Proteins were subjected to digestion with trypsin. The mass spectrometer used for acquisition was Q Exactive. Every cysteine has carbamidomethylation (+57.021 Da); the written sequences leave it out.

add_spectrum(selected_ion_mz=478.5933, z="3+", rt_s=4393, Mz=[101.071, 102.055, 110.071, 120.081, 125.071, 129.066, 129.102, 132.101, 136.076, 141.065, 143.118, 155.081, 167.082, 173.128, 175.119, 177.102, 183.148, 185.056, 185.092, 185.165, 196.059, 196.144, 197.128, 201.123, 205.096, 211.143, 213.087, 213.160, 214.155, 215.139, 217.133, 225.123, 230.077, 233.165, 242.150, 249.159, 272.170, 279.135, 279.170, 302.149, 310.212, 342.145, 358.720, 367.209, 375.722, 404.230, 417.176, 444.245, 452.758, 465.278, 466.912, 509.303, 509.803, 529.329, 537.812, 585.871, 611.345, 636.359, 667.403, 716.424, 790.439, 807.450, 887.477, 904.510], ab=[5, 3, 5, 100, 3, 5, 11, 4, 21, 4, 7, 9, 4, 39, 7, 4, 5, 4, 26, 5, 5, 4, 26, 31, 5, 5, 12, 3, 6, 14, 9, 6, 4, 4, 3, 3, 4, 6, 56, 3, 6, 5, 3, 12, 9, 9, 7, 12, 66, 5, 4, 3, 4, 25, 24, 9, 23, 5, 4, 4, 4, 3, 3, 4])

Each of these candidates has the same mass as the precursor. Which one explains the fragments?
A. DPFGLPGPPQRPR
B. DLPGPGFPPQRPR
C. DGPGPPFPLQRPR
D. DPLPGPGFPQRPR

Candidate A. The matched b and y ions number 12 for A, 3 for B, 2 for C and 4 for D.

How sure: 99%
Fragment ions: 120.081 [immonium F], 452.758 [y8++], 185.092 [a2+], 537.812 [y10++], 611.345 [y11++], 213.087 [b2+], 367.209 [y6-NH3++], 444.245 [y8-NH3++], 155.081 [internal PG], 375.722 [y6++], 404.230 [y7++], 417.176 [b4+], 175.119 [y1+], 211.143 [internal LP], 205.096 [internal FG], 636.359 [y5-NH3+], 342.145 [b3-H2O+], 101.071 [immonium Q], 183.148 [internal LP-CO], 904.510 [y8+], 272.170 [y2+], 509.803 [y9++ M+1], 177.102 [internal FG-CO], 790.439 [y7-NH3+], 302.149 [internal PFG], 887.477 [y8-NH3+], 807.450 [y7+], 509.303 [y9++]